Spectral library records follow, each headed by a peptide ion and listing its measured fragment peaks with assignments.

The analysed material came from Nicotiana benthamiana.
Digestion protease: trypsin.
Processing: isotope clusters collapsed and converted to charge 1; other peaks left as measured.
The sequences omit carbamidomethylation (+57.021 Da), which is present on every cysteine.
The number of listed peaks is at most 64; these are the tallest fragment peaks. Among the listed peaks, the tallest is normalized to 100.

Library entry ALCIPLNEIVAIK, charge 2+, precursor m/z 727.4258
110.071	4	?
120.081	19	?
123.081	8	?
128.107	5	?
129.102	11	y1-18
130.086	6	y1-17
133.043	47	immonium C(cam)
136.076	11	?
143.118	4	?
147.113	16	y1
157.133	14	a2
159.092	5	?
166.086	10	?
171.113	4	?
175.119	10	?
183.149	4	?
185.128	20	b2
187.108	4	?
201.123	5	?
211.144	5	?
214.879	5	?
214.886	11	?
243.133	11	?
244.165	5	?
246.127	21	?
254.150	32	?
262.139	11	?
271.127	11	?
273.123	11	?
305.113	5	?
317.164	4	a3
325.187	4	int. PLN
331.233	4	y3
345.159	71	b3
357.177	5	int. LNE
367.233	8	?
374.134	4	?
375.223	4	?
385.171	5	?
392.145	4	?
402.169	4	?
445.173	4	?
454.193	4	?
454.229	9	int. PLNE
463.182	4	?
482.187	4	?
543.385	5	y5
567.314	10	int. PLNEI
609.325	4	?
666.383	8	int. PLNEIV
680.361	7	?
694.874	4	?
708.404	6	?
720.392	4	?
737.419	18	?
827.430	10	?
847.446	6	?
850.503	8	?
922.534	7	?
996.608	100	y9
1051.576	6	?
1109.692	13	y10
1180.620	9	?
1269.721	4	y11
Match probability: 99%

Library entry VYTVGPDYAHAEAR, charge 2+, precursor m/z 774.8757
101.071	1	?
110.072	1	immonium H
129.102	3	?
136.076	16	immonium Y
147.113	1	?
155.118	1	?
173.128	8	int. TV-28
175.119	6	y1
178.053	8	?
201.123	3	int. TV
210.025	3	?
213.087	1	int. PD
213.330	4	?
213.339	4	?
213.345	3	?
213.350	2	?
213.355	2	?
229.118	1	?
235.144	20	a2
246.156	11	y2
247.107	3	int. YT-18
258.144	2	int. TVG
263.139	19	b2
265.118	4	int. YT
270.108	2	int. GPD
306.159	1	?
318.180	1	?
319.165	1	?
320.161	2	?
346.176	26	b3-18
357.213	1	?
364.186	21	b3
375.198	3	y3
403.197	2	?
405.176	1	?
409.201	2	y7^2
417.249	4	?
421.208	2	int. YTVG
445.244	3	b4-18
446.235	5	y4
492.282	1	?
502.266	1	b5-18
583.294	10	y5
641.267	1	?
654.331	10	y6
731.350	3	?
744.251	1	?
817.395	17	y7
841.346	1	?
932.421	5	y8
1029.474	45	y9
1068.483	2	y10-18
1069.470	1	y10-17
1086.496	100	y10
1185.564	21	y11
1268.600	3	y12-18
1286.611	23	y12
1303.595	1	b12
1449.677	2	y13
1530.732	2	?
1549.744	21	?
Match probability: 99%

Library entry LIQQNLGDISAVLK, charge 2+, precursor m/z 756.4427
101.071	50	immonium Q
102.055	11	?
110.072	15	?
120.081	51	?
123.081	10	?
129.102	37	y1-18
130.065	33	?
130.086	25	y1-17
133.076	10	?
136.076	39	?
146.093	13	?
147.113	53	y1
159.092	17	?
166.086	12	?
173.129	37	int. IS-28
189.087	17	?
199.181	85	a2
200.139	11	int. NL-28
201.124	19	int. IS
212.791	25	?
215.139	12	?
217.082	30	?
223.108	9	?
227.176	34	b2
228.134	19	int. NL
239.114	12	?
240.098	21	?
242.150	14	int. IQ
243.134	10	?
244.166	40	?
257.124	24	int. QQ
260.197	39	y2
329.181	10	?
331.177	9	?
354.141	38	?
355.234	24	b3
359.265	12	y3
403.230	16	?
430.302	9	y4
439.230	10	?
467.225	11	?
517.335	22	y5
520.314	29	?
569.329	19	?
597.336	9	b5
630.419	27	y6
663.383	15	?
745.446	12	y7
761.457	30	?
802.468	100	y8
832.428	12	?
834.289	12	?
874.540	28	?
878.435	10	?
915.552	32	y9
932.355	19	?
1029.595	45	y10
1032.544	15	?
1140.627	25	y11-17
1147.573	9	?
1157.654	24	y11
1267.702	50	y12-18
1268.686	21	y12-17
1285.710	11	y12
Match probability: 99%

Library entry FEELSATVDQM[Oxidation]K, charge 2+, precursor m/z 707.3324
101.071	3	immonium Q
102.055	8	immonium E
110.071	6	?
120.081	68	immonium F
129.102	7	y1-18
130.050	3	?
130.086	3	y1-17
136.076	9	?
141.055	5	?
147.076	5	?
147.113	8	y1
175.119	7	?
185.165	6	?
186.091	6	?
197.128	4	?
201.123	4	int. LS
213.159	4	?
214.963	9	?
215.139	10	int. EL-28
219.116	4	?
231.097	3	int. EE-28
241.082	6	int. EE-18
243.134	5	int. EL
246.156	3	?
249.123	78	a2
258.108	4	?
259.092	13	int. EE
277.118	100	b2
294.148	11	y2
312.155	5	?
341.182	7	?
354.166	4	int. EEL-18
358.208	4	y3-64
372.176	6	int. EEL
378.165	3	a3
404.196	6	y3-18
405.179	7	y3-17
406.160	59	b3
422.206	10	y3
473.235	11	y4-64
491.249	4	a4
519.244	5	b4
537.233	23	y4
560.278	7	?
572.302	5	y5-64
636.301	15	y5
659.348	4	?
673.351	14	y6-64
737.349	27	y6
744.387	16	y7-64
808.386	22	y7
831.420	43	y8-64
838.414	4	?
877.404	5	y8-18
880.480	6	?
895.418	56	y8
944.504	15	y9-64
1008.501	19	y9
1055.535	4	?
1073.546	17	y10-64
1119.533	4	y10-18
1137.544	17	y10
1383.626	3	?
1413.634	7	?
Match probability: 99%

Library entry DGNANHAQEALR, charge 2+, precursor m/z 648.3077
102.055	4	immonium E
110.072	9	immonium H
129.102	7	?
133.043	20	?
147.113	4	?
173.056	4	b2
175.119	23	y1
185.092	11	?
203.103	7	?
213.087	7	?
213.245	25	?
213.253	5	?
213.259	8	?
213.264	8	?
213.269	6	?
227.102	5	?
231.097	4	?
258.145	7	?
269.088	4	b3-18
271.176	4	y2-17
275.081	7	?
276.155	17	?
287.098	15	b3
288.203	4	y2
355.107	11	?
356.145	5	?
358.135	7	b4
359.240	11	y3
373.118	8	?
387.188	3	?
488.282	8	y4
502.251	48	?
505.261	5	y9^2
562.284	5	y10^2
570.197	16	?
571.272	6	?
581.242	6	a6
588.208	9	?
589.283	31	?
609.238	11	b6
616.341	21	y5
631.284	6	?
639.303	7	precursor-18^2
680.274	5	b7
687.378	50	y6
688.352	4	?
689.354	12	?
789.399	5	?
790.399	10	?
824.438	48	y7
887.419	4	?
904.426	4	?
904.444	11	?
937.374	7	b9
938.480	30	y8
1008.410	3	b10
1064.476	7	?
1089.506	5	?
1106.531	4	y10-17
1163.554	10	y11-17
1179.570	50	?
1191.547	4	?
1278.582	41	?
1295.609	100	precursor
Match probability: 99%

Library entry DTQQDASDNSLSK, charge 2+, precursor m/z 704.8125
101.071	57	immonium Q
110.072	4	?
129.066	9	?
129.102	13	y1-18
130.086	8	y1-17
138.055	3	?
144.065	14	?
146.092	9	?
147.113	15	y1
153.066	3	?
171.076	3	?
189.087	32	a2
199.071	48	b2-18
212.103	7	int. TQ-18
216.098	15	int. QD-28
216.134	4	y2-18
217.082	24	b2
223.071	3	?
230.114	7	int. TQ
234.145	35	y2
239.113	6	?
240.098	24	?
244.092	3	int. QD
257.124	14	int. QQ
299.095	3	?
309.119	4	?
317.109	3	int. SDN
327.130	35	b3-18
338.098	7	?
344.156	5	?
345.140	12	b3
347.229	10	y3
354.140	4	?
355.125	23	?
358.172	3	int. TQQ
362.167	7	?
372.151	4	int. QQD
426.161	5	?
434.260	14	y4
456.171	4	b4-17
473.199	7	b4
523.742	5	y10-18^2
548.304	23	y5
553.188	3	?
570.214	3	b5-18
588.226	3	b5
642.236	3	b6-17
661.363	23	?
663.331	24	y6
701.236	3	?
750.363	68	y7
821.400	66	y8
834.418	3	?
835.419	3	?
918.417	7	y9-18
936.427	100	y9
1046.475	11	y10-18
1047.458	44	y10-17
1064.485	42	y10
1157.508	10	?
1158.493	5	?
1174.533	23	y11-18
1175.515	14	y11-17
1192.544	7	y11
Match probability: 99%